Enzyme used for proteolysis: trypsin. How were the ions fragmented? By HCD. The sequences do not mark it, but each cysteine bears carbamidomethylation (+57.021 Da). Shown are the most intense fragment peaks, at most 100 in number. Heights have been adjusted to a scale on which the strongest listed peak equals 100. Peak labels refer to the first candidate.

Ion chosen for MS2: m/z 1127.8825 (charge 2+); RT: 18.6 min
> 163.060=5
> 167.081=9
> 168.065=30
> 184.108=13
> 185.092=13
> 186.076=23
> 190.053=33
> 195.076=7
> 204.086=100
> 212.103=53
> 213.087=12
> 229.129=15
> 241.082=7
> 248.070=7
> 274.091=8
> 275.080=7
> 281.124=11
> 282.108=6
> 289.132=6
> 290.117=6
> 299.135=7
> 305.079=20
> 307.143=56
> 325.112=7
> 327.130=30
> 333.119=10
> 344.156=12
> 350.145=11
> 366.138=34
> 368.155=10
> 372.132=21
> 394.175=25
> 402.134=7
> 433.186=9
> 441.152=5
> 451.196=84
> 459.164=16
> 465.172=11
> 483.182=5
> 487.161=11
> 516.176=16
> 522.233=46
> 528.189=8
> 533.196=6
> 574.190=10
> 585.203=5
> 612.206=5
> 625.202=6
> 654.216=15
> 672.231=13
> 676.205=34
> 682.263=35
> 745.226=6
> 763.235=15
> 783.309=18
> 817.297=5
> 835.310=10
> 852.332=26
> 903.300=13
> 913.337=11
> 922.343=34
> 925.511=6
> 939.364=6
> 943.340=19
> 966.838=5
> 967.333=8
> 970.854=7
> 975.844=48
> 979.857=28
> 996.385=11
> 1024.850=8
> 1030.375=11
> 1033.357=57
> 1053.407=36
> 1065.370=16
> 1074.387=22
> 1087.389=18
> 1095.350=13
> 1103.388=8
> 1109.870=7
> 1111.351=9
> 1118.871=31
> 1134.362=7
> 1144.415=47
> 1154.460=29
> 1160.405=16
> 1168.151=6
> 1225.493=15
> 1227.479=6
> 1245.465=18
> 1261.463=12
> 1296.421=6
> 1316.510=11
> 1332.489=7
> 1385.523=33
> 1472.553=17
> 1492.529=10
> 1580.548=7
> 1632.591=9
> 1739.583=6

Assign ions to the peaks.
307.14 y2 +CK, 394.18 y3 +S, 1103.39 y10, 1160.41 y11 +G, 1261.46 y12 +T, 1332.49 y13 +A, 1492.53 y14 +C, 1739.58 y16 +CS, 975.84 y18++ +PN, 1033.36 y19++ +D, 190.05 b1 +(ac)-M(ox), 305.08 b2 +D, 402.13 b3 +P, 516.18 b4 +N, 676.21 b5 +C, 763.24 b6 +S, 1095.35 b9 +CAT, 1296.42 b12 +GGS, 289.13 y2-H2O, 290.12 y2-NH3, 966.84 y18-H2O++, 967.33 y18-NH3++, 1024.85 y19-NH3++, 241.08 b2-CH4SO, 612.21 b5-CH4SO, 745.23 b6-H2O, 1134.36 b10-H2O, 1118.87 p-H2O++, 327.13 int(DPN), 333.12 int(CAT), 372.13 int(PNC), 459.16 int(PNCS), 487.16 int(DPNC)

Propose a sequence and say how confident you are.
(ac)-M(ox)DPNCSCATGGSCSCASSCK - confident, 99%

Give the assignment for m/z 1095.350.
The ion b9 gives the peak at m/z 1095.350; it corresponds to the first 9 residues (MDPNCSCAT), charge 1+.

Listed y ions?
y2, y3, y10, y11, y12, y13, y14, y16, y18 and y19.

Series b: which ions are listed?
b1, b2, b3, b4, b5, b6, b9 and b12.

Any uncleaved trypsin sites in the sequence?
Count: 0.